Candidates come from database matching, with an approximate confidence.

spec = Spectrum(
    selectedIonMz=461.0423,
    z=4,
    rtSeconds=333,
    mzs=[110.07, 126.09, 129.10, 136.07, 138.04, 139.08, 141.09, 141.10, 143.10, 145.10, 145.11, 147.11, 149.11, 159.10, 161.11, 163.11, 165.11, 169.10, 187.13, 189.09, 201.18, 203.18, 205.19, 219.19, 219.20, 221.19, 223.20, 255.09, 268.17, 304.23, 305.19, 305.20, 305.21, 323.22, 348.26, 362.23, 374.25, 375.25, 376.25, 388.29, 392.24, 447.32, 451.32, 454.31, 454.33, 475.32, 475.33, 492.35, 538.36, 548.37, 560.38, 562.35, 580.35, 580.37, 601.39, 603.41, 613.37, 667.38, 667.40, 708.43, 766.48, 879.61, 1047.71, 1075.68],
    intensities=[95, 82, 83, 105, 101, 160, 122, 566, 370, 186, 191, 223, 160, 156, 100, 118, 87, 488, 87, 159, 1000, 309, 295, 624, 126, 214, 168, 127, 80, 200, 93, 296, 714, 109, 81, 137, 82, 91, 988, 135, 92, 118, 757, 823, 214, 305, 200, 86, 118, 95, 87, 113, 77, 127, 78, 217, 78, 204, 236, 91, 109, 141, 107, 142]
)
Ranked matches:
1) (+304.21)-AVK(+304.21)PAVSEK(+304.21)	firm
PTMs: an iTRAQ 8-plex tag on the N-terminus, an iTRAQ 8-plex tag on K3 and an iTRAQ 8-plex tag on K9
Bonds covered: 7 of 8
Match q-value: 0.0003
Order taken from the database: P4-A5
Assigned peaks: 451.32 is y1, 580.37 is y2, 667.40 is y3, 376.25 is b1, 475.32 is b2, 454.31 is b3^2, 538.36 is b5^2, 562.35 is y2-H2O, 348.26 is a1, 447.32 is a2, 879.61 is a3, 601.39 is internal K(+304.21)PA, 305.21 is intact tag

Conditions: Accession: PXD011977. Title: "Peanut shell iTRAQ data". Taxonomy: Arachis hypogaea. The sample: run type: fraction series; material: shell; extract: high-pH reversed-phase peptide fraction; itraq channels: mixed treatment conditions. The sample was digested using trypsin. Spectrometer: TripleTOF 5600.